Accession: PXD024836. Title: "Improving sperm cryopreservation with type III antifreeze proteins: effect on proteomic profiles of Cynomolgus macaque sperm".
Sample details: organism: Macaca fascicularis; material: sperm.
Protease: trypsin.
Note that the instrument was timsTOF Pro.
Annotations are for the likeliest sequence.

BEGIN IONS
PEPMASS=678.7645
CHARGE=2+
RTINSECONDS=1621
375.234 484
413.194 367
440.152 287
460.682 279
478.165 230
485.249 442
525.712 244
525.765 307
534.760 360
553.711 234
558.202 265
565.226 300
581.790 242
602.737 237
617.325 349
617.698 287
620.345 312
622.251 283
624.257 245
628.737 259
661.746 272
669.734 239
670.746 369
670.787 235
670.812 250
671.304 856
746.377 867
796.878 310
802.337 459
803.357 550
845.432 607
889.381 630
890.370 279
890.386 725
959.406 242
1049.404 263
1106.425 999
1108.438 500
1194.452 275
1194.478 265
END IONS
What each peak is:
mz,ion
485.249,y3 +YFR
671.304,y5 +GE
802.337,y6 +M
889.381,y7 +S
1049.404,y8 +C(cam)
1106.425,y9 +G
553.711,y9++
Proposed peptides:
1. YSGC(cam)SMGEYFR (near certain, 99%)
Mods: carbamidomethylation on C4; Calculated monoisotopic mass: 1355.5275 Da; Mass error: -9.6 ppm; Bonds covered: 6 of 10; Cleavage: one end was not made by the enzyme